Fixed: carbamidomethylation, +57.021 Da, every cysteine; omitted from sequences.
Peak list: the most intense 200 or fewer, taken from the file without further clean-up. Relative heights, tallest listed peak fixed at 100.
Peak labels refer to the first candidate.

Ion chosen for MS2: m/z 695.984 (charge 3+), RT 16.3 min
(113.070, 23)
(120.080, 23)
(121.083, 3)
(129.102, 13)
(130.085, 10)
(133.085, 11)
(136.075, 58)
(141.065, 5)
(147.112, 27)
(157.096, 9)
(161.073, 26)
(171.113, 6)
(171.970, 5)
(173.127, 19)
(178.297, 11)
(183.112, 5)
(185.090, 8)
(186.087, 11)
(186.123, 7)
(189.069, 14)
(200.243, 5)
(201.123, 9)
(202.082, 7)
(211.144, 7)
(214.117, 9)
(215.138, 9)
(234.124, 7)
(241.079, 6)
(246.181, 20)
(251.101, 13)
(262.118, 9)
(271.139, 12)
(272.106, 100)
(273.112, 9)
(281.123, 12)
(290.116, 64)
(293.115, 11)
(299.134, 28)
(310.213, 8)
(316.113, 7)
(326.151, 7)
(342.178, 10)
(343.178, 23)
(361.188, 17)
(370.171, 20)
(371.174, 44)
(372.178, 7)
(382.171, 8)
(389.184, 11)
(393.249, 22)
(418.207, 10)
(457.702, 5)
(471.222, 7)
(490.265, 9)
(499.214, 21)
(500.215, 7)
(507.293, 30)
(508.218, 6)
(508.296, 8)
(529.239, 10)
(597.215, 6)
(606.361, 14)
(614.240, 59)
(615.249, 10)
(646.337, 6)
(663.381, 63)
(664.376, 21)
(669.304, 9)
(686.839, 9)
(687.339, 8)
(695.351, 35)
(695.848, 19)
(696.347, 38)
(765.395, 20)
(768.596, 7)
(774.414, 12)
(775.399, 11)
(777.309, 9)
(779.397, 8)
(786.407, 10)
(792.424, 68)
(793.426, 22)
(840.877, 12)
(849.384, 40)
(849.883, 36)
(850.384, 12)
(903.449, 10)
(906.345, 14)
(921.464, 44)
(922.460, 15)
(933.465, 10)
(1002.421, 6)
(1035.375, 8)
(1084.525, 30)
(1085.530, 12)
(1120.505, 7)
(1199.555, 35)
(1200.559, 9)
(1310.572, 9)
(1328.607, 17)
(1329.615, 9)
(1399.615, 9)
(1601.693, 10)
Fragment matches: 147.112 is y1 +K, 246.181 is y2 +V, 393.249 is y3 +F, 507.293 is y4 +N, 606.361 is y5 +V, 663.381 is y6 +G, 792.424 is y7 +E, 921.464 is y8 +E, 1084.525 is y9 +Y, 1199.555 is y10 +D, 1328.607 is y11 +E, 849.384 is y15(2+), 189.069 is b2 +GM, 290.116 is b3 +T, 389.184 is b4 +V, 1002.421 is b10, 129.102 is y1-H2O, 130.085 is y1-NH3, 490.265 is y4-NH3, 774.414 is y7-H2O, 775.399 is y7-NH3, 903.449 is y8-H2O, 840.877 is y15-NH3(2+), 272.106 is b3-H2O, 371.174 is b4-H2O, 669.304 is b7-H2O, 161.073 is a2, 361.188 is a4, 157.096 is internal GV, 173.127 is internal TV-CO, 183.112 is internal TV-H2O, 185.090 is internal PS, 186.087 is internal NA, 186.123 is internal VN-CO, 201.123 is internal TV, 202.082 is internal SN, 214.117 is internal VN, 234.124 is internal NF-CO, 262.118 is internal NF, 271.139 is internal GVN, 281.123 is internal PSN-H2O, 293.115 is internal YE, 299.134 is internal PSN, 316.113 is internal AED, 370.171 is internal PSNA, 418.207 is internal GVNF, 499.214 is internal PSNAE, 614.240 is internal PSNAED, 120.080 is imm. F, 136.075 is imm. Y, 121.083 is imm. F iso1, 273.112 is b3-H2O iso1, 372.178 is b4-H2O iso1, 500.215 is internal PSNAE iso1, 508.296 is y4 iso1, 615.249 is internal PSNAED iso1, 793.426 is y7 iso1, 849.883 is y15(2+) iso1, 850.384 is y15(2+) iso2, 922.460 is y8 iso1, 1085.530 is y9 iso1, 1200.559 is y10 iso1, 1329.615 is y11 iso1
Proposed sequence: GMTVPSNAEDYEEGVNFVK - firm
Mods: none | Formula: C90H136N22O33S | Calculated mass: 2084.9361 Da | Explained intensity: 74% | Bonds covered: 14 of 18 | Organism: Methanococcus maripaludis | Precursor neutral mass: 2084.930 Da

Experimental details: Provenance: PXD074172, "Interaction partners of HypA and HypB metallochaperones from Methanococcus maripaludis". The origin of the sample is Methanococcus maripaludis. Protease for the digest: trypsin. The mass spectrometer used for acquisition was Orbitrap Fusion Lumos.